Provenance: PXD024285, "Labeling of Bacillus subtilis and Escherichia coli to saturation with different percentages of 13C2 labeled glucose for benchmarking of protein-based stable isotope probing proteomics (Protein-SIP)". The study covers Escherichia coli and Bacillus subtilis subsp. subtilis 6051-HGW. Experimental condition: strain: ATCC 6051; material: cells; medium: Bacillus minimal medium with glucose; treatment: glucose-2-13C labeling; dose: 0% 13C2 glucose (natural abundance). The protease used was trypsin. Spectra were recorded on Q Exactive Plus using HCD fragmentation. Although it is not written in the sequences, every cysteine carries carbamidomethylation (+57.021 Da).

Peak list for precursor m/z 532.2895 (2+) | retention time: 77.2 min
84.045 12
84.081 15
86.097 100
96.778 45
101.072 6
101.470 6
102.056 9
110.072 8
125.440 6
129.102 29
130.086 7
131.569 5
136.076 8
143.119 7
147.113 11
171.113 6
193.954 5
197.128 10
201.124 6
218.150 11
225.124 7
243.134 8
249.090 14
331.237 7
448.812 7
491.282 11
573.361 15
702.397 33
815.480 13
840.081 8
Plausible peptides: {"M(+15.99)TLEEILAK": 0.99}
Mods: oxidation on M1; Formula: C46H82N10O16S; Theoretical neutral mass: 1062.5631 Da; Bonds covered: 6 of 8; Protein match: NADH dehydrogenase (ahpF, P42974); Species: Bacillus subtilis; Measured neutral mass: 1062.564 Da; Order not fixed by the main ion series: M1-T2, E5-I6
Fragment matches: 84.045 -> imm(E-H2O) | 84.081 -> imm(K-NH3) | 86.097 -> imm(L/I) | 102.056 -> imm(E) | 129.102 -> y1-H2O | 130.086 -> y1-NH3 | 147.113 -> y1 | 201.124 -> y2-NH3 | 218.150 -> y2 | 225.124 -> int LE-H2O | 243.134 -> int LE | 249.090 -> b2 | 331.237 -> y3 | 573.361 -> y5 | 702.397 -> y6 | 815.480 -> y7